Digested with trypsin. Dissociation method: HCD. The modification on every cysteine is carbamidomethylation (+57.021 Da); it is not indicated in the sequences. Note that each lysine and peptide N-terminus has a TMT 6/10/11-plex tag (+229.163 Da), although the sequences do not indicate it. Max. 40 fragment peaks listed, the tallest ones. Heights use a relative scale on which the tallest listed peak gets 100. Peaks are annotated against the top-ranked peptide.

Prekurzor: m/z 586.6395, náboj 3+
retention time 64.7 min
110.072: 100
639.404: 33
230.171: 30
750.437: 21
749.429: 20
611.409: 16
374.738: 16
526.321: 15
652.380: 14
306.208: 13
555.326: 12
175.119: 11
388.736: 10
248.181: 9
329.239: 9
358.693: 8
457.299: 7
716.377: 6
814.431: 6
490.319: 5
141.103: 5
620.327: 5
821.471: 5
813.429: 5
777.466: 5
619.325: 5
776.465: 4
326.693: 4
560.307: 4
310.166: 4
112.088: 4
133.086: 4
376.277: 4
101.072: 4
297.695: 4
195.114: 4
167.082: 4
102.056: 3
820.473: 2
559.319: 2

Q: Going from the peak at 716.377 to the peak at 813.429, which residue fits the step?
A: The gap comes to 97.052. The residue that fits is proline (P), residue mass 97.053.

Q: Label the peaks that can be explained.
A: 101.072: imm. Q; 110.072: imm. H; 112.088: imm. R-17; 175.119: y(1); 195.114: internal PP; 230.171: intact tag; 310.166: y(5)(2+); 326.693: y(6)-64(2+); 329.239: b(1); 358.693: y(6)(2+); 388.736: b(5)-98(2+); 457.299: b(2); 526.321: b(3)-98; 555.326: y(5)-64; 619.325: y(5); 639.404: b(4)-98; 652.380: y(6)-64; 716.377: y(6); 749.429: y(7)-64; 776.465: b(5)-98; 813.429: y(7); 820.473: y(8)-64

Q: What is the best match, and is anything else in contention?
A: VQS[+79.9663]LHAPPPSM[+15.9949]IR (confidence 0.99)

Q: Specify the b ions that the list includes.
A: b1 and b2.

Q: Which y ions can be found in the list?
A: y1, y5, y6 and y7.

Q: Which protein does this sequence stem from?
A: Rho GTPase-activating protein 32 (Arhgap32, Q811P8), residues 1586 to 1598.